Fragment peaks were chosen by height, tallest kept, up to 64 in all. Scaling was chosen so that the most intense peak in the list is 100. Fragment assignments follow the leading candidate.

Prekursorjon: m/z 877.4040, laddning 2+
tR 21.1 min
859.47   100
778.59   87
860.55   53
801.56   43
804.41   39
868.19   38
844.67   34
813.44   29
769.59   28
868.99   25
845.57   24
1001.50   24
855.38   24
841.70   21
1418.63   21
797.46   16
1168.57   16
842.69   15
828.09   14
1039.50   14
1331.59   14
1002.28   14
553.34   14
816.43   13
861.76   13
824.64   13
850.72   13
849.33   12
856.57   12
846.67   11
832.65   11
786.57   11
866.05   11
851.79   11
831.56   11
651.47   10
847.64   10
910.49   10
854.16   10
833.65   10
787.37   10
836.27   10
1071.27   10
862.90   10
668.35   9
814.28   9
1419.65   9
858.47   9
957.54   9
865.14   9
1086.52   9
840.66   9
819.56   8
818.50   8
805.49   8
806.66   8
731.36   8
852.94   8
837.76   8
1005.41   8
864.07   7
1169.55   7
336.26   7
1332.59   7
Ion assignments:
ion	m/z
y4	553.34
y5 +D	668.35
y6 +E	797.46
y7 +L	910.49
y8 +E	1039.50
y9 +E	1168.57
y10 +Y	1331.59
y11 +S	1418.63
y12(2+) +H	778.59
y13(2+) +V	828.09
b3 +VVH	336.26
b8	957.54
b9 +E	1086.52
a7	816.43
prec-H2O(2+)	868.19
y9+i	1169.55
y10+i	1332.59
y11+i	1419.65
Rank 1: VVHSYEELEDNYTR (99%)
Chemical formula: C76H112N20O28
Precursor mass error: -1.2 ppm
Explained intensity: 28%
Cleavages seen: 10 of 13
From protein: Pyruvate carboxylase (PC, A0A5F5PVH8)

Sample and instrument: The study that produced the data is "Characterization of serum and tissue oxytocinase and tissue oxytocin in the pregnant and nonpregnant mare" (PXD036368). Sample: Equus caballus. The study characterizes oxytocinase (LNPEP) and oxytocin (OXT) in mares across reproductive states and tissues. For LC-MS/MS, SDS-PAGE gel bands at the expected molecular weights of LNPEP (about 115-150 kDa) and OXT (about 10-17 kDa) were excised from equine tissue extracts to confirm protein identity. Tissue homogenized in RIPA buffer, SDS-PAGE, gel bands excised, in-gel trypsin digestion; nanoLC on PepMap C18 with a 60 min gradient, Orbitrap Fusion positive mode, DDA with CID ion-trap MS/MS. The peptides result from digestion with trypsin. The experiment used Orbitrap Fusion as its mass spectrometer. Fragment tolerance: 0.5 m/z.